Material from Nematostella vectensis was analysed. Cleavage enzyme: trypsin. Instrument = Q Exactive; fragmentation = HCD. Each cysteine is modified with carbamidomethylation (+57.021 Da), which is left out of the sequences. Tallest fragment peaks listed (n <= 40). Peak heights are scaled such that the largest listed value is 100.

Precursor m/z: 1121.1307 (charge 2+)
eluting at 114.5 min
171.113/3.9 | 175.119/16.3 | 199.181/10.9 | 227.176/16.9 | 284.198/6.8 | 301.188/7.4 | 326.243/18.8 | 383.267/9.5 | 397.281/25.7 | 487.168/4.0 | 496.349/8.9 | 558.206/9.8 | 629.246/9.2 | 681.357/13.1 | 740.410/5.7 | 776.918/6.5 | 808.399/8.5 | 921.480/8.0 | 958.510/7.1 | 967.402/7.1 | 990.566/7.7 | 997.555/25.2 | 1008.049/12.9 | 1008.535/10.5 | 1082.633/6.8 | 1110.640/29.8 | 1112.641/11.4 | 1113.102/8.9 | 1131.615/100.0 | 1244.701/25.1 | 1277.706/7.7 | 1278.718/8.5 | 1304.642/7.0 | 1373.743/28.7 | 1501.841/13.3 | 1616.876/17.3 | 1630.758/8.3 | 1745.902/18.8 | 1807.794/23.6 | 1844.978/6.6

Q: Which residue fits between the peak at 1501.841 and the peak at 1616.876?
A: The gap comes to 115.035. The residue that fits is aspartate (D), residue mass 115.027.

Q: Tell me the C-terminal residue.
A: Arginine, written R.

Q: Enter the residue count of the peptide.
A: Residue count: 19.

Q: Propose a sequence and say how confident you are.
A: LIVAVEDKEIPLLNNLYER
Probability correct: 0.99
Lower-ranked matches: none in contention

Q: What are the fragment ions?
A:
175.12 y1 +R
808.40 y6
921.48 y7 +L
1131.62 y9 +PL
1244.70 y10 +I
1373.74 y11 +E
1501.84 y12 +K
1616.88 y13 +D
1745.90 y14 +E
1844.98 y15 +V
958.51 y16^2+ +A
1008.05 y17^2+ +V
227.18 b2 +LI
326.24 b3 +V
397.28 b4 +A
496.35 b5 +V
997.56 b9
1110.64 b10 +I
199.18 a2
171.11 int(VA)
284.20 int(IVA)
383.27 int(IVAV)

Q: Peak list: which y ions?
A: y1, y6, y7, y9, y10, y11, y12, y13, y14, y15, y16 and y17.

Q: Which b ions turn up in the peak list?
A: b2, b3, b4, b5, b9 and b10.

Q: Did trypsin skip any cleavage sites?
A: The number of missed sites is 1: after K8.